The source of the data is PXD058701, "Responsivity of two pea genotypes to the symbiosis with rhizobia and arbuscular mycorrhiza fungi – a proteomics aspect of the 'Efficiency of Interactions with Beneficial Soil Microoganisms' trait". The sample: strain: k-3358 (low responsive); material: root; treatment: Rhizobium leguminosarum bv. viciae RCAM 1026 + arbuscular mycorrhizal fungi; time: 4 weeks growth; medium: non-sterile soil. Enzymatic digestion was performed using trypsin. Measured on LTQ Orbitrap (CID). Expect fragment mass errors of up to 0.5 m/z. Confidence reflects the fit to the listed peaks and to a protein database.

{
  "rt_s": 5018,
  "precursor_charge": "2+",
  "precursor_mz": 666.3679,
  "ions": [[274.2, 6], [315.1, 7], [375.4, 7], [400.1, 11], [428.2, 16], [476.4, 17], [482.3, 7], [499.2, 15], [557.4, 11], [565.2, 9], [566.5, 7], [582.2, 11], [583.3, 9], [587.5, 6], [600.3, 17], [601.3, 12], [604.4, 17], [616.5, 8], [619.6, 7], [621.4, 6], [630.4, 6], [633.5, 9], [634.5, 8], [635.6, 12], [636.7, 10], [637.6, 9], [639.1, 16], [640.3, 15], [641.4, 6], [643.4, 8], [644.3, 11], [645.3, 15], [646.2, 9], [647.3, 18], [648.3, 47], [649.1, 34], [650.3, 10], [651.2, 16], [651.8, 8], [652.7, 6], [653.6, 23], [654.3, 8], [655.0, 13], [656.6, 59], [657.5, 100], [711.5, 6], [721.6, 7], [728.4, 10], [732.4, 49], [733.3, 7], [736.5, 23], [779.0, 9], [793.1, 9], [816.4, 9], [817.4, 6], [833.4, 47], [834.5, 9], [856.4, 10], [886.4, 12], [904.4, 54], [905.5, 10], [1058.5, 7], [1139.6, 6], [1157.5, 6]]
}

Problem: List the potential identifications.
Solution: VTNIATGAQTTVR
Reliability: high, 99%

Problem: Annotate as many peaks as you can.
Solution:
274.2	y2
375.4	y3
476.4	y4
604.4	y5
732.4	y7
833.4	y8
904.4	y9
566.5	y11++
315.1	b3
428.2	b4
499.2	b5
600.3	b6
728.4	b8
856.4	b9
1058.5	b11
1157.5	b12
816.4	y8-NH3
886.4	y9-H2O
482.3	b5-NH3
582.2	b6-H2O
711.5	b8-NH3
1139.6	b12-H2O
400.1	a4
657.5	precursor-H2O++
733.3	y7 13C
817.4	y8-NH3 13C
834.5	y8 13C
905.5	y9 13C

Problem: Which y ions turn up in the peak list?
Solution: y2, y3, y4, y5, y7, y8, y9 and y11.

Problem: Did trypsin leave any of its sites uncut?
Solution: No, none.

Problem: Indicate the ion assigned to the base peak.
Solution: m/z 657.5 is due to precursor-H2O++, that is, the whole peptide after loss of water.

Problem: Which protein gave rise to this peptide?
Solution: Barwin domain-containing protein (KIW84_063935, A0A9D4WAU0, Pisum sativum), residues 95 to 107 (shared; other genes: 1).